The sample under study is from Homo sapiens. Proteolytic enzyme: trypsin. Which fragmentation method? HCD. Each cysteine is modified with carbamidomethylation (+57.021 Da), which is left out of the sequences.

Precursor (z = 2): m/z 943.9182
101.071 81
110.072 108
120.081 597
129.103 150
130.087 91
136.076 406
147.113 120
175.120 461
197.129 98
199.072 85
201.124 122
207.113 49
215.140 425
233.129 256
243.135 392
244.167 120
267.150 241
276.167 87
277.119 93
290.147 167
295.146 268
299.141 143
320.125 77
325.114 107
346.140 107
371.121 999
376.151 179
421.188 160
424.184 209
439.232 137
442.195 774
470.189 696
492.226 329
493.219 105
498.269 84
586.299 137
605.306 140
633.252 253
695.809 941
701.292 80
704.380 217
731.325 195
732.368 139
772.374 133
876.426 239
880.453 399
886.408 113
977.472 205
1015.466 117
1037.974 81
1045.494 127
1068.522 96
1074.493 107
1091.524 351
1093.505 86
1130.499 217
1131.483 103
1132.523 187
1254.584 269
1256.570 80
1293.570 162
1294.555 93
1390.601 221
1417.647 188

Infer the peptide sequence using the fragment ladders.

From precursor m/z 943.9182 and charge 2+, the neutral mass comes to 1885.822 Da.

y ions, from the C-terminus, starting at water plus a proton (19.018):
y1 175.120: +156.102 = R
y2 290.147: +115.027 = D
y3 421.188: +131.041 = M
y4 492.226: +71.038 = A
y5 605.306: +113.080 = L/I
y6 704.380: +99.074 = V
y8 876.426: +172.046 = maybe D + G; order not shown
y9 977.472: +101.046 = T
y10 1091.524: +114.052 = N
y11 1254.584: +163.060 = Y
y12 1417.647: +163.063 = Y
Last y ion to whole peptide (MH+): 469.18 = a stretch that the mass alone does not identify

b series read N-terminus first; origin at a proton (1.007):
b 199.072: +198.065 = a stretch that the mass alone does not identify
b 371.121: +172.049 = maybe D + G; order not shown
b 470.189: +99.068 = V
b 633.252: +163.063 = Y

That gives <198.065><172.049>VYYNT<172.046>VLAMDR; these steps do not settle the rest. Mass does not tell L from I, so L stands for either.

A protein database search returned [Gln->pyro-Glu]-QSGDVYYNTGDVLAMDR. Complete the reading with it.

- [Gln->pyro-Glu]-QS: calculated 198.064, observed 198.065
- GD: calculated 172.048, observed 172.049
- GD: calculated 172.048, observed 172.046
Its calculated mass is 1885.815 Da, and the precursor gives 1885.822.

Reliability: 0.99
Explained peaks: 101.071 -> imm Q | 136.076 -> imm Y | 175.120 -> y1 | 199.072 -> b2 | 290.147 -> y2 | 371.121 -> b4 | 421.188 -> y3 | 442.195 -> a5 | 470.189 -> b5 | 492.226 -> y4 | 605.306 -> y5 | 633.252 -> b6 | 704.380 -> y6 | 876.426 -> y8 | 977.472 -> y9 | 1074.493 -> y10-NH3 | 1091.524 -> y10 | 1254.584 -> y11 | 1417.647 -> y12